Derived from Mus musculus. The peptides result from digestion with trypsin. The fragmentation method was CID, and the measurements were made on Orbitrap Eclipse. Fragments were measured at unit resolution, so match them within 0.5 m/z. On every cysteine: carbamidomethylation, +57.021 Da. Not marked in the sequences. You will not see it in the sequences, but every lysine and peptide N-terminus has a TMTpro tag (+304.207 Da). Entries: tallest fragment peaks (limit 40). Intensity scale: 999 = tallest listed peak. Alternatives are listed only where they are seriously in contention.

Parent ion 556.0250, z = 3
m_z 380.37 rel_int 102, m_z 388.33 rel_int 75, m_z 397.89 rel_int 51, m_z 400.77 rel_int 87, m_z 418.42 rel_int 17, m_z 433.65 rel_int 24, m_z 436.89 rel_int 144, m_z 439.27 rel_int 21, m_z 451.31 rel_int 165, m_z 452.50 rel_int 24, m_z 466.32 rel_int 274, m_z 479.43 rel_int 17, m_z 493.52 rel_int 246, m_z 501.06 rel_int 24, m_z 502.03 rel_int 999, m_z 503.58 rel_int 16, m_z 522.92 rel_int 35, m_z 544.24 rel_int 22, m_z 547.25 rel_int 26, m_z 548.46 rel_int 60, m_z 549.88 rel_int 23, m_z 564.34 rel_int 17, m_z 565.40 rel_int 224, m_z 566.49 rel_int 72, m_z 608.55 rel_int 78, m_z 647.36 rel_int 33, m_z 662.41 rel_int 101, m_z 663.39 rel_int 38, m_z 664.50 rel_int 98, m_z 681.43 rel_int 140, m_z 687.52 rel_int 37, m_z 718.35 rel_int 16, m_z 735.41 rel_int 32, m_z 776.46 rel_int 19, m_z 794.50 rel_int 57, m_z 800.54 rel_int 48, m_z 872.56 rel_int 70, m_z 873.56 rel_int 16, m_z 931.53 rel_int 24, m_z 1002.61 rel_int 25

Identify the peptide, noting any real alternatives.
VVAIIMAVNK
Confidence: 99%
Close rivals: n/a

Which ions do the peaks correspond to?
{"502.03": "b_7^2+", "466.32": "b_6^2+", "565.40": "y_2", "451.31": "y_1", "664.50": "y_3", "400.77": "b_5^2+", "608.55": "b_9^2+", "566.49": "y_2 isotope", "800.54": "b_5", "687.52": "b_4", "735.41": "y_4", "1002.61": "b_7", "931.53": "b_6", "452.50": "y_1 isotope"}

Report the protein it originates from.
Rod cGMP-specific 3',5'-cyclic phosphodiesterase subunit alpha (Pde6a, P27664), residues 188 to 197.

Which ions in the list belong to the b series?
b4, b5, b6, b7 and b9.